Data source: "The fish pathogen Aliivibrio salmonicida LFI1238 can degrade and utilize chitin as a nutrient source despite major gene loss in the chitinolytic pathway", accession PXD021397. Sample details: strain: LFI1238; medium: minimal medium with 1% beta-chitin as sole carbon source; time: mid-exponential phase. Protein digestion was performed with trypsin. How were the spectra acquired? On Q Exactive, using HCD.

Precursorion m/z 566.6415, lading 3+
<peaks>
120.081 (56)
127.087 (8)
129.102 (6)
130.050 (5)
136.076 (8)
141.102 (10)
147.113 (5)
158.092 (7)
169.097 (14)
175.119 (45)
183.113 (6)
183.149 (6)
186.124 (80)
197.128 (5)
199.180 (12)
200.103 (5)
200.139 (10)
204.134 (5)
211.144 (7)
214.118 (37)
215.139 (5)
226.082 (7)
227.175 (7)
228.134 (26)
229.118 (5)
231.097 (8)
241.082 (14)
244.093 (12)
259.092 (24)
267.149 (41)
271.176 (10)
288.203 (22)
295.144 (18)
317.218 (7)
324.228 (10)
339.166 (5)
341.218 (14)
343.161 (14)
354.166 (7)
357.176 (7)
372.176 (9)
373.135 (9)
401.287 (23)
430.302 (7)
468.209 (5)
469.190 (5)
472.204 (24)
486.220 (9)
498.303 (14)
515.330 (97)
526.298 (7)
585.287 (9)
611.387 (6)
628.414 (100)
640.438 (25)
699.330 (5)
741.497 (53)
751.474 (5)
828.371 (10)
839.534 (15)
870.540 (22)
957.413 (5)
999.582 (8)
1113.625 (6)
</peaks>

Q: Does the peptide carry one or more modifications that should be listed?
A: No, none to report.

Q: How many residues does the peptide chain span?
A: The peptide has 14 residues.

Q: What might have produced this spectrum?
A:
* NVEELNEELLNLLR [almost certain, 99%]

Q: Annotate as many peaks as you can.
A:
y1-NH3	158.092
y1	175.119
a2	186.124
int LL-CO	199.180
int LN-CO	200.139
b2	214.118
int NE-H2O	226.082
int LL	227.175
int LN	228.134
int VE	229.118
int EE-CO	231.097
int EE-H2O	241.082
int NE	244.093
int EE	259.092
y2-NH3	271.176
y2	288.203
int ELN-H2O	339.166
int LLN	341.218
b3	343.161
int EEL-H2O	354.166
int ELN	357.176
int EEL	372.176
int NEE	373.135
y3	401.287
b4	472.204
int EELN	486.220
y4-NH3	498.303
y4	515.330
b5	585.287
y5-NH3	611.387
y5	628.414
b6	699.330
y6	741.497
b7	828.371
y7	870.540
b8	957.413
y8	999.582
y9	1113.625
Looks chimeric with: FFAQPILLGK/2 at m/z 567.34, with y1 147.113, y2 204.134, b2 295.144, y3 317.218, y4 430.302, y6 640.438, y8 839.534